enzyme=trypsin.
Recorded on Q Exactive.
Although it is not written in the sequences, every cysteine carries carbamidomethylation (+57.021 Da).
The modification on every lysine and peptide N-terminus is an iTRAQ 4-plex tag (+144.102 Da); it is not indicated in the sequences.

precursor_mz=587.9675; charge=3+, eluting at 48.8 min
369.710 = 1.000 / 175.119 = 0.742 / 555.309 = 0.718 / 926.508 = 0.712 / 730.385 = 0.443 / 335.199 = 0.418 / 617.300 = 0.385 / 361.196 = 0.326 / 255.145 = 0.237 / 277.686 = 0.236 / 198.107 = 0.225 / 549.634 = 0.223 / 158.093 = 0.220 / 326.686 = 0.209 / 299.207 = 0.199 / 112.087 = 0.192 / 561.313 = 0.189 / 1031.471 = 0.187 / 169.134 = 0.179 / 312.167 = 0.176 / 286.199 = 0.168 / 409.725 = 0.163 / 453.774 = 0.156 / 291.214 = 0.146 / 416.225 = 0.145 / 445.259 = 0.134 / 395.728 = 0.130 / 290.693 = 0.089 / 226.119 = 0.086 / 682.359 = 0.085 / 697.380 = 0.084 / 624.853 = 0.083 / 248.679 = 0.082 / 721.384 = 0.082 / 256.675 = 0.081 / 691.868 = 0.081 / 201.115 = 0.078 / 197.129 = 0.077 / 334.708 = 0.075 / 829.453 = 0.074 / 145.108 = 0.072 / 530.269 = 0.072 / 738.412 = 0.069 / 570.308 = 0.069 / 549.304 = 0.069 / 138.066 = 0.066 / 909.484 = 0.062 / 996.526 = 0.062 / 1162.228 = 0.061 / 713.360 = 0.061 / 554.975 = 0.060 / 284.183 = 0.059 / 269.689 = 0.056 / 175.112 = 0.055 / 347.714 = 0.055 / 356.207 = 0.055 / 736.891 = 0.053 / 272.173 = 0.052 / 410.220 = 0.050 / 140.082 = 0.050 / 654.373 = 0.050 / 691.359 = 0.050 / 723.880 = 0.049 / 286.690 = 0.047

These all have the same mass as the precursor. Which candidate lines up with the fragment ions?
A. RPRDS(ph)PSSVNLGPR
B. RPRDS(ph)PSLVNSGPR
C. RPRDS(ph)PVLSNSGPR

Answer: C
Tally of matched b and y ions: 6 for A, 8 for B and 10 for C.

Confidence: 99%
Marked peaks: b5-H3PO4^2 at 369.710; y1 at 175.119; prec-H3PO4^3 at 555.309; y9 at 926.508; y7 at 730.385; b4^2 at 335.199; y6 at 617.300; y2-NH3 at 255.145; b3^2 at 277.686; y1-NH3 at 158.093; b4-NH3^2 at 326.686; R-NH3 immonium at 112.087; int(PV-CO) at 169.134; y3-NH3 at 312.167; y4 at 416.225; y13-H3PO4^2 at 682.359; b10-H3PO4^2 at 624.853; int(PV) at 197.129; y8 at 829.453; tag ion at 145.108; y5 at 530.269; b5-H3PO4 at 738.412; y9-NH3 at 909.484; y7-NH3 at 713.360; y2 at 272.173